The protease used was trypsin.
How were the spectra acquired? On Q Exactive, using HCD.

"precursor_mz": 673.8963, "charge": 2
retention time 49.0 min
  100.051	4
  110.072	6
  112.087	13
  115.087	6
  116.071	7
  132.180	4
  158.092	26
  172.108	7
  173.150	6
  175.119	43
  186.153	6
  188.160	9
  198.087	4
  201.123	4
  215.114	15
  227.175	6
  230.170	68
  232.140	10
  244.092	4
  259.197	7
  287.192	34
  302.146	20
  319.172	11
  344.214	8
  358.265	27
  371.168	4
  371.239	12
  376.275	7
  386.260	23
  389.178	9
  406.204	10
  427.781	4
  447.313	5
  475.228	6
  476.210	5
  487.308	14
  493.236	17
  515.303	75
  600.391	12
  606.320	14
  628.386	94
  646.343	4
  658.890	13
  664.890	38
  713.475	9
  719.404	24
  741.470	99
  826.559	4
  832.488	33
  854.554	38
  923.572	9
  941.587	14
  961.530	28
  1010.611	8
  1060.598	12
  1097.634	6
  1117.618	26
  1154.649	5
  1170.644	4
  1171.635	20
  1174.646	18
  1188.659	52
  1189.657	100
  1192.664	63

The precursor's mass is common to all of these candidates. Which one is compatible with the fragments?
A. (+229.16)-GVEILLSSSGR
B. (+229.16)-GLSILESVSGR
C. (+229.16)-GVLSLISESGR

Choice A, (+229.16)-GVEILLSSSGR. Counting the matched b and y ions gives 17 for A, 8 for B and 7 for C.

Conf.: 99%
Assignments: 112.087 -> imm. R-17 | 158.092 -> y1-17 | 175.119 -> y1 | 201.123 -> int LS | 215.114 -> y2-17 | 227.175 -> int IL | 230.170 -> cleaved tag | 232.140 -> y2 | 259.197 -> a1 | 287.192 -> b1 | 302.146 -> y3-17 | 319.172 -> y3 | 358.265 -> a2 | 386.260 -> b2 | 389.178 -> y4-17 | 406.204 -> y4 | 475.228 -> y5-18 | 476.210 -> y5-17 | 487.308 -> a3 | 493.236 -> y5 | 515.303 -> b3 | 600.391 -> a4 | 606.320 -> y6 | 628.386 -> b4 | 664.890 -> precursor-18(2+) | 713.475 -> a5 | 719.404 -> y7 | 741.470 -> b5 | 826.559 -> a6 | 832.488 -> y8 | 854.554 -> b6 | 923.572 -> b7-18 | 941.587 -> b7 | 961.530 -> y9 | 1010.611 -> b8-18 | 1060.598 -> y10 | 1097.634 -> b9-18